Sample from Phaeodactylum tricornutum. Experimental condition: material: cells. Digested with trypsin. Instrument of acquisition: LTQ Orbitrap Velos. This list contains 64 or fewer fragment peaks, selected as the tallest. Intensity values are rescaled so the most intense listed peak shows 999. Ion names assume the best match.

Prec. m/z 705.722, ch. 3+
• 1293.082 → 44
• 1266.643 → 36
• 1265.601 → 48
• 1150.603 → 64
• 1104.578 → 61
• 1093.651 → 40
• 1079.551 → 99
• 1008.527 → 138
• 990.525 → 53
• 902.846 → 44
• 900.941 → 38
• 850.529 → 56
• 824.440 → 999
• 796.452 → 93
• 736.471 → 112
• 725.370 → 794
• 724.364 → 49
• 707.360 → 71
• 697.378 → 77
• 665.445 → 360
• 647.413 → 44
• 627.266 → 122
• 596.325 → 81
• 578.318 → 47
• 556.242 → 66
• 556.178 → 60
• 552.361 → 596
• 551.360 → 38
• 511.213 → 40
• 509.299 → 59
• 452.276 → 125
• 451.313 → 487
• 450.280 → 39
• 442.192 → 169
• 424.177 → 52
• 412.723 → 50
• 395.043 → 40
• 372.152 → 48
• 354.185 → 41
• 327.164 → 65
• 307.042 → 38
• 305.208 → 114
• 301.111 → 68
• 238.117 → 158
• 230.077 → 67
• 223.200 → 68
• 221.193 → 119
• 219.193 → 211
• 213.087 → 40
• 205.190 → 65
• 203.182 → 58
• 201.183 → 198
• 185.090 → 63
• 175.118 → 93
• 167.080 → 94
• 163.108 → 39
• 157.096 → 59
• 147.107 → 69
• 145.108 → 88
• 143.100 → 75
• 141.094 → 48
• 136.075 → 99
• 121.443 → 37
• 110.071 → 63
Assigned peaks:
m/z 451.31: y1
m/z 552.36: y2
m/z 665.45: y3
m/z 736.47: y4
m/z 850.53: y5
m/z 452.28: b1
m/z 509.30: b2
m/z 596.33: b3
m/z 725.37: b4
m/z 824.44: b5
m/z 1008.53: b7
m/z 1079.55: b8
m/z 1150.60: b9
m/z 1265.60: b10
m/z 578.32: b3-H2O
m/z 707.36: b4-H2O
m/z 990.53: b7-H2O
m/z 697.38: a4
m/z 157.10: int(PS-CO)
m/z 167.08: int(PS-H2O)
m/z 185.09: int(PS)
m/z 230.08: int(DN)
m/z 301.11: int(ADN)
m/z 327.16: int(PSAA)
m/z 442.19: int(PSAAD)
m/z 305.21: tag ion
Peptide: (+304.21)-FGSEVPSAADNALTK(+304.21) [0.99]
Formula: C79[13C]14H151N23[15N]2O30
Theoretical neutral mass: 2114.1469 Da
Cleavages seen: 13 of 14
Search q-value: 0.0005
Organism: Phaeodactylum tricornutum
Neutral mass: 2114.144 Da
Order not fixed by the main ion series: P6-S7